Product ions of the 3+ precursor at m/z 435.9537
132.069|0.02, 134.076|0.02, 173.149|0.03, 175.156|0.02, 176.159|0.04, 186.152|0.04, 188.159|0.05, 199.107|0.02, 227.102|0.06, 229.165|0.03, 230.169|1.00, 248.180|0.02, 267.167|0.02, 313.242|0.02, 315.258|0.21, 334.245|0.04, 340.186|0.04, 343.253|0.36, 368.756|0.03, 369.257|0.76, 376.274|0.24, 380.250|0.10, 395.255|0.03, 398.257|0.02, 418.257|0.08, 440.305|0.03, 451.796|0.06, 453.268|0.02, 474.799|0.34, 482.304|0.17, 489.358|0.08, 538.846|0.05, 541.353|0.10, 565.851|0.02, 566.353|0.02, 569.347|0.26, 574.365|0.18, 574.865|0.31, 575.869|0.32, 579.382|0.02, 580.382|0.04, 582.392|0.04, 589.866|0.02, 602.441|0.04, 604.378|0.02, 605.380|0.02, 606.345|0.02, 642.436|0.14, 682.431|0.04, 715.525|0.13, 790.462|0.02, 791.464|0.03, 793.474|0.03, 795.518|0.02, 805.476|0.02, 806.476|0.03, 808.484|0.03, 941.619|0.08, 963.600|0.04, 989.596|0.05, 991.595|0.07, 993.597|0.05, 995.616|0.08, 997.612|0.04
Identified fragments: 376.27 = y1, 489.36 = y2, 602.44 = y3, 715.53 = y4, 963.60 = y6, 482.30 = y6^2, 343.25 = b1, 440.31 = b2, 315.26 = a1, 230.17 = intact tag
Candidate sequences: {"[TMT6plex]-LPELLLK[TMT6plex] plus a sodium ion in place of a proton (+21.982 Da), site not determined": "strong, 90%"}
Protein match: Acetyl-CoA carboxylase 1 (Acaca, Q5SWU9)
Position in protein: 217-223
Organism: Mus musculus
Measured neutral mass: 1304.839 Da

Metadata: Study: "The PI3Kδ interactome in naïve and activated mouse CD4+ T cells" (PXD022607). Sample: Mus musculus. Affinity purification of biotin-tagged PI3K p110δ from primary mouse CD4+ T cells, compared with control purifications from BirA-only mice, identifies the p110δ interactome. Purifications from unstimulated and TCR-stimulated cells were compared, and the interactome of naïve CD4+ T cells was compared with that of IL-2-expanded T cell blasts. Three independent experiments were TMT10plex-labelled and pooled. Sample details: material: CD4+ T cell blasts; extract: streptavidin affinity purification; mixed: p110δ-AviTag vs control pull-down, unstimulated vs TCR-stimulated. The protein sample was treated with trypsin for digestion. The instrument in this experiment was Q Exactive Plus; ions were fragmented by HCD.